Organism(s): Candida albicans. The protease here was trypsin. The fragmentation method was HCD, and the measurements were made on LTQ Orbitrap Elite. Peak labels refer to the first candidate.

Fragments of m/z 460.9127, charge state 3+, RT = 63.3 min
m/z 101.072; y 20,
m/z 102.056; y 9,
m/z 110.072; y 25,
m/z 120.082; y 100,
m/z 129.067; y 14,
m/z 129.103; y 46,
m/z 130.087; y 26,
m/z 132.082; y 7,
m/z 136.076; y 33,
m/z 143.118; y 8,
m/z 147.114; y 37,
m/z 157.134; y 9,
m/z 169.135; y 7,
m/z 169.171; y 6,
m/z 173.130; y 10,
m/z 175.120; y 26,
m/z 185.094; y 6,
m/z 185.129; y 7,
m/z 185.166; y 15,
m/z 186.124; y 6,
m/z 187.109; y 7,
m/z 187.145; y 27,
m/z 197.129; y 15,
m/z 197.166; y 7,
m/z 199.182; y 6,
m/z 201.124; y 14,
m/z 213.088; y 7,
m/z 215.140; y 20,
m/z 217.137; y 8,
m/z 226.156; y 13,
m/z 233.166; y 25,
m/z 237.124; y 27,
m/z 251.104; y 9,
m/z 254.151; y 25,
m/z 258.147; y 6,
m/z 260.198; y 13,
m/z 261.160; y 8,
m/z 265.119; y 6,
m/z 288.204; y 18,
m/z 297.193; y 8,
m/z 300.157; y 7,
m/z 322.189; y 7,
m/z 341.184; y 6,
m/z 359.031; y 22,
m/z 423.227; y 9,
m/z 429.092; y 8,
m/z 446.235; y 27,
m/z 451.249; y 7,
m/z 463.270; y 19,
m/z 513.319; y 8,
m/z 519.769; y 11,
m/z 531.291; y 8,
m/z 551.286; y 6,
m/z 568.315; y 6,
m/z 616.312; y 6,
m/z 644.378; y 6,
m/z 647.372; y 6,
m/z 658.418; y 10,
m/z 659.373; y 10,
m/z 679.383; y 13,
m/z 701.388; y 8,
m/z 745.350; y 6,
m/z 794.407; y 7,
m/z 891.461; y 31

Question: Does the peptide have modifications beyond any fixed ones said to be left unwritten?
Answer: No, nothing to report.

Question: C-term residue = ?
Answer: Lysine, i.e. K.

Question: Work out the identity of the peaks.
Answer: {"y1": 147.114, "y3": 423.227, "y4": 551.286, "y5": 679.383, "y6": 794.407, "y7": 891.461, "y7^2": 446.235, "y8^2": 519.769, "b2": 129.067, "y1-H2O": 129.103, "y1-NH3": 130.087, "y2-H2O": 258.147, "a2": 101.072, "internal-PDK": 341.184, "internal-PDKQF": 616.312, "imm(E)": 102.056, "imm(F)": 120.082}

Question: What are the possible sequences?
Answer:
1. AGTLFPDKQFEK | 99%

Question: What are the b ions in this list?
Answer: b2.